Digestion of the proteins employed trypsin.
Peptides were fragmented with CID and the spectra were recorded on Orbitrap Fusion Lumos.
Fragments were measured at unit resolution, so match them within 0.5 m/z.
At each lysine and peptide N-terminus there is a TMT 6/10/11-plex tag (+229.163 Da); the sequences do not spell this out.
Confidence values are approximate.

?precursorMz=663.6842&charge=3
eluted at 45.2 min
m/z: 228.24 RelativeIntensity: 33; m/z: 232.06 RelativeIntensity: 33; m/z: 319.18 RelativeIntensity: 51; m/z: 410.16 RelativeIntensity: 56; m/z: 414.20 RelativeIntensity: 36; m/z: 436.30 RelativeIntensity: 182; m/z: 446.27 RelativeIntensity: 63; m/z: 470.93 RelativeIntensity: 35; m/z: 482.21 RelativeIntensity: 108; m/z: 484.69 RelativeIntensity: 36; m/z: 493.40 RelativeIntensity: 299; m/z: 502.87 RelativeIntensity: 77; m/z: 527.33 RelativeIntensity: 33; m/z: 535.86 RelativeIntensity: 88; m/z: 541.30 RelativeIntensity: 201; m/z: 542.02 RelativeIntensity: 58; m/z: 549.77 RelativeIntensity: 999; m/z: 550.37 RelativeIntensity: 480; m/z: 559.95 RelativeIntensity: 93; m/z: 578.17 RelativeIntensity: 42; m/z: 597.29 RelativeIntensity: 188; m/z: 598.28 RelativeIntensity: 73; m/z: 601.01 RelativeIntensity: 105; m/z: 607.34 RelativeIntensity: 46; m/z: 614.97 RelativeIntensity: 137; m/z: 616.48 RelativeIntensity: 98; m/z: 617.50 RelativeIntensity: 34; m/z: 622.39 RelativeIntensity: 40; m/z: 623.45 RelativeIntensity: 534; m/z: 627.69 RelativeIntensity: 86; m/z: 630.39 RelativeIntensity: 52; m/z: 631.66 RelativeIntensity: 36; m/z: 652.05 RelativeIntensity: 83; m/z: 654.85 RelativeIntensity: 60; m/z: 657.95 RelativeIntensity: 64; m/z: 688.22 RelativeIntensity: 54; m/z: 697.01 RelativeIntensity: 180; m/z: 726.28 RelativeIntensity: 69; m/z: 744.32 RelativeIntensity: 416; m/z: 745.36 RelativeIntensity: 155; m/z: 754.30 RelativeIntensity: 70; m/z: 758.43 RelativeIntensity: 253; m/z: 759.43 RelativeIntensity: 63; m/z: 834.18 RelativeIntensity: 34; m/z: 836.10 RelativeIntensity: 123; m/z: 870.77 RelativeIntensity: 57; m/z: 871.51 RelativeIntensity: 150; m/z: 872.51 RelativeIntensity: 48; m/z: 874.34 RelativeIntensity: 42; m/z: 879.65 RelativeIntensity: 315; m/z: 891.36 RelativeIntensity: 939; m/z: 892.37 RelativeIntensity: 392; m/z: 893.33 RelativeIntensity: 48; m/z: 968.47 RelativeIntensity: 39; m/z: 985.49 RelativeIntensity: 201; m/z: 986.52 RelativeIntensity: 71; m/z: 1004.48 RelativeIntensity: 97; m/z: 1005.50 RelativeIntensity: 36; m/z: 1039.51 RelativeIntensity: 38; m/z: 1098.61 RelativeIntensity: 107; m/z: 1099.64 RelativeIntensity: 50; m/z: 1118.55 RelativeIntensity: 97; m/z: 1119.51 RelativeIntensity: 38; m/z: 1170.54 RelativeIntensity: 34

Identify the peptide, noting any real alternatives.
ALSEQINIFFDYSGR - 99%

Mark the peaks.
y2 (232.06), y3 (319.18), y4 (482.21), y5 (597.29), y6 (744.32), y7 (891.36), y7 2+ (446.27), y8 (1004.48), y8 2+ (502.87), y9 (1118.55), y9 2+ (559.95), y10 2+ (616.48), b2 (414.20), b4 (630.39), b5 (758.43), b6 (871.51), b6 2+ (436.30), b7 (985.49), b7 2+ (493.40), b8 (1098.61), b8 2+ (549.77), b9 2+ (623.45), b10 2+ (697.01), b11 2+ (754.30), b13 2+ (879.65), y6-H2O (726.28), y7-NH3 (874.34), y10-H2O 2+ (607.34), b7-NH3 (968.47), b8-H2O 2+ or b8-NH3 2+ (541.30), b12 2+ or y14-H2O 2+ (836.10), y5 iso1 (598.28), y6 iso1 (745.36), b5 iso1 (759.43), b6 iso1 (872.51), y7 iso1 (892.37), b7 iso1 (986.52), y8 iso1 (1005.50), b8 iso1 (1099.64), y9 iso1 (1119.51)

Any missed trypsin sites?
Zero.